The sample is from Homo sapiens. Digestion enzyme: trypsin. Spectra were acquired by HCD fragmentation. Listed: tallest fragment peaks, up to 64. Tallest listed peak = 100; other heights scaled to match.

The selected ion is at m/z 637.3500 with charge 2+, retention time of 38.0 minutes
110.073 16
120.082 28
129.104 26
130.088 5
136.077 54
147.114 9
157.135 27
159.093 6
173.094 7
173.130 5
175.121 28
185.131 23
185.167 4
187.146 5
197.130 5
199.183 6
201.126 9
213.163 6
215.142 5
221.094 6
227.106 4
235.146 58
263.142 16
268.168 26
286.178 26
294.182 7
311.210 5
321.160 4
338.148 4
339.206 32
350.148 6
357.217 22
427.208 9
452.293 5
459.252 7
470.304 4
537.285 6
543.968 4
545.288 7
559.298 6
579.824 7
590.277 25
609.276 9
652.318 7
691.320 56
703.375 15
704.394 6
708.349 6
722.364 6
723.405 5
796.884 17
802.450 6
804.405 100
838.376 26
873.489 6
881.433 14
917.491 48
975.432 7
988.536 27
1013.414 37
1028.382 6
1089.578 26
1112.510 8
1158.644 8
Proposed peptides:
  ALTAIITYHDR (confidence 0.90)
Mods: none
Chemical formula: C57H92N16O17
Theoretical neutral mass: 1272.6826 Da
Error: +2.2 ppm
Matched intensity: 58%
Bonds covered: 8 of 10
Organism: Homo sapiens
Precursor neutral mass: 1272.685 Da
Order not fixed by the main ion series: A1-L2, H9-D10
Fragment ions:
175.121 y1
427.208 y3
590.277 y4
691.320 y5
804.405 y6
917.491 y7
459.252 y7²⁺
988.536 y8
1089.578 y9
545.288 y9²⁺
185.131 b2
286.178 b3
357.217 b4
470.304 b5
268.168 b3-H2O
339.206 b4-H2O
452.293 b5-H2O
157.135 a2
173.094 internal TA
187.146 internal LT-CO
197.130 internal LT-H2O
215.142 internal LT
110.073 Imm-H
136.077 Imm-Y